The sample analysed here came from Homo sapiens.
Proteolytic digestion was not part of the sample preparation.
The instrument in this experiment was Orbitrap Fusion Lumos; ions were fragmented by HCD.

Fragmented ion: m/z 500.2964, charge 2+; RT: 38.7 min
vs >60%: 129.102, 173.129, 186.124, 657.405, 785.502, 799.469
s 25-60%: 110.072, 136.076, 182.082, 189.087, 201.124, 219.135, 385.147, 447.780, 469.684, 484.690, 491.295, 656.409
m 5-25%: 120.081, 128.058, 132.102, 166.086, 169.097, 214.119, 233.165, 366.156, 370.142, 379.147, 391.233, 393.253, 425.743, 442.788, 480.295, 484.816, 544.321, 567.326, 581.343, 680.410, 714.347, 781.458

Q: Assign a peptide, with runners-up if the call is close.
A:
#1 TVKTHLTSL - confident, 99%

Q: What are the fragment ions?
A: 132.102 y_1; 219.135 y_2; 799.469 y_7; 201.124 b_2; 567.326 b_5; 680.410 b_6; 781.458 b_7; 391.233 b_7^2+; 425.743 b_8-H2O^2+; 173.129 a_2; 491.295 parent-H2O^2+; 480.295 int. KTHL; 110.072 imm H

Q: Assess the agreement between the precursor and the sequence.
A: Expected m/z 500.2953; deviation +2.2 ppm.

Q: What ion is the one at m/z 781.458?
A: The annotation at m/z 781.458 is b_7, which stands for the first 7 residues (TVKTHLT), charge 1+.

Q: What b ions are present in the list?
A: b2, b5, b6 and b7.